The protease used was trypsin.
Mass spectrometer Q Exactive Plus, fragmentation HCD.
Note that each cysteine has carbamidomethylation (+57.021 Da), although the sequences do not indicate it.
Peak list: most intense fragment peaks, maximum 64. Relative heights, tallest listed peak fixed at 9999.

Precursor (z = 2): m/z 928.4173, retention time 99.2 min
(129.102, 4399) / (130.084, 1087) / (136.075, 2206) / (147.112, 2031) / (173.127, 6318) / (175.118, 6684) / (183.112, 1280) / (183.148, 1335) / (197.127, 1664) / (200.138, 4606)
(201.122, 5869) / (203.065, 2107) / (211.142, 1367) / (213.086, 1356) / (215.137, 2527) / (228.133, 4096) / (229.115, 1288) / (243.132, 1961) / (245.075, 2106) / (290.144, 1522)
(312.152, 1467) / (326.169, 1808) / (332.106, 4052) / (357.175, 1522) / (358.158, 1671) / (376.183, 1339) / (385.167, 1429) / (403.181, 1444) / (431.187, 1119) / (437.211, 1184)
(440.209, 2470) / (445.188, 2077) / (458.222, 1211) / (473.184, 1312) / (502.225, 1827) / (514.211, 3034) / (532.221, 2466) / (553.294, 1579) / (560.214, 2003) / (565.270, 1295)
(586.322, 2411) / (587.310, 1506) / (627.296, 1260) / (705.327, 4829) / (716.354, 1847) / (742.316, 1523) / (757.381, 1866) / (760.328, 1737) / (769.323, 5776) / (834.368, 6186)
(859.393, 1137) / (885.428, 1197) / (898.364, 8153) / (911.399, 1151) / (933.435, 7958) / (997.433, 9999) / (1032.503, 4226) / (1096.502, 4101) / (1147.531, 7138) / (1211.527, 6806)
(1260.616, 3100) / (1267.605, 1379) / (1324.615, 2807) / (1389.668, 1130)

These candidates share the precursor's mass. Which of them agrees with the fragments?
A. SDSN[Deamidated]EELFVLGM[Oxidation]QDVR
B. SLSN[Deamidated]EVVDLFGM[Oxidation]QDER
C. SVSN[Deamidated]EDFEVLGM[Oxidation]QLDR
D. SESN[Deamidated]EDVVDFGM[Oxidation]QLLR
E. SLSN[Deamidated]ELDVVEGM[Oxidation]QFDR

E = SLSN[Deamidated]ELDVVEGM[Oxidation]QFDR. b and y ions with a match: 2 for A, 6 for B, 2 for C, 1 for D and 15 for E.

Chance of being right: 90%
Identified fragments: 173.127 (a2) | 175.118 (y1) | 183.112 (b2-H2O) | 201.122 (b2) | 203.065 (int(SN[Deamidated])) | 215.137 (int(EL-CO)) | 229.115 (int(LD)) | 243.132 (int(EL)) | 245.075 (int(N[Deamidated]E)) | 290.144 (y2) | 332.106 (int(SN[Deamidated]E)) | 358.158 (int(N[Deamidated]EL)) | 385.167 (b4-H2O) | 403.181 (b4) | 437.211 (y3) | 445.188 (int(LSN[Deamidated]E)) | 473.184 (int(N[Deamidated]ELD)) | 514.211 (b5-H2O) | 532.221 (b5) | 565.270 (y4) | 627.296 (b6-H2O) | 705.327 (y6-CH4SO) | 742.316 (b7-H2O) | 760.328 (b7) | 769.323 (y6) | 834.368 (y7-CH4SO) | 859.393 (b8) | 898.364 (y7) | 933.435 (y8-CH4SO) | 997.433 (y8) | 1032.503 (y9-CH4SO) | 1096.502 (y9) | 1147.531 (y10-CH4SO) | 1211.527 (y10) | 1260.616 (y11-CH4SO) | 1324.615 (y11)